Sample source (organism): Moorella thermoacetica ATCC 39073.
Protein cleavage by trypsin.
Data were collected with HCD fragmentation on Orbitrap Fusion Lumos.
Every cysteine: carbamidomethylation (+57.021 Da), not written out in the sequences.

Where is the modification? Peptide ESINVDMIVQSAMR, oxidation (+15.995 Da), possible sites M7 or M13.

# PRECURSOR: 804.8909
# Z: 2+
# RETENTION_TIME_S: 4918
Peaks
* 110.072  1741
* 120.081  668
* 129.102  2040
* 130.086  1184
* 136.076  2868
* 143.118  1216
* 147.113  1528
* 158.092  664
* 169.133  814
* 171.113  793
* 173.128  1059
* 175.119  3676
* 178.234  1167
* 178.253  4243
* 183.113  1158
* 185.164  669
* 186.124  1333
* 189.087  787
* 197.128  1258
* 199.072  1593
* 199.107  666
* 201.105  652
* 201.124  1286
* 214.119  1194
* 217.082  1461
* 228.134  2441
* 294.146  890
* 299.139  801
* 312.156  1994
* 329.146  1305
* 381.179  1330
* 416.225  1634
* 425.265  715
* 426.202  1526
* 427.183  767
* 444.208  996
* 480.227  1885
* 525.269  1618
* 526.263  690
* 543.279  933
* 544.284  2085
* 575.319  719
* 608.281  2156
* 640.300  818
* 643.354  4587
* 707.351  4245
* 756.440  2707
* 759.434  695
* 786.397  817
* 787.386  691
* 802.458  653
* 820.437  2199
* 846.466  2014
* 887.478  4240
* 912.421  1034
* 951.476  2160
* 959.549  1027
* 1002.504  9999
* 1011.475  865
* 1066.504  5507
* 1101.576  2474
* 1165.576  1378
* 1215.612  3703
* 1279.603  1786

The fragment evidence, y5 at 608.281, y6 at 707.351 and y7 at 820.437, agrees with M13 but not with M7. The location is M13: ESINVDMIVQSAM(+15.99)R.

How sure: confident, 99%
Matched peaks:
mz,ion
175.119,y1
480.227,y4
608.281,y5
707.351,y6
820.437,y7
951.476,y8
1066.504,y9
1165.576,y10
1279.603,y11
217.082,b2
444.208,b4
543.279,b5
158.092,y1-NH3
416.225,y4-CH4SO
544.284,y5-CH4SO
643.354,y6-CH4SO
756.440,y7-CH4SO
887.478,y8-CH4SO
1002.504,y9-CH4SO
1101.576,y10-CH4SO
1215.612,y11-CH4SO
199.072,b2-H2O
312.156,b3-H2O
426.202,b4-H2O
427.183,b4-NH3
525.269,b5-H2O
189.087,a2
329.146,internal-NVD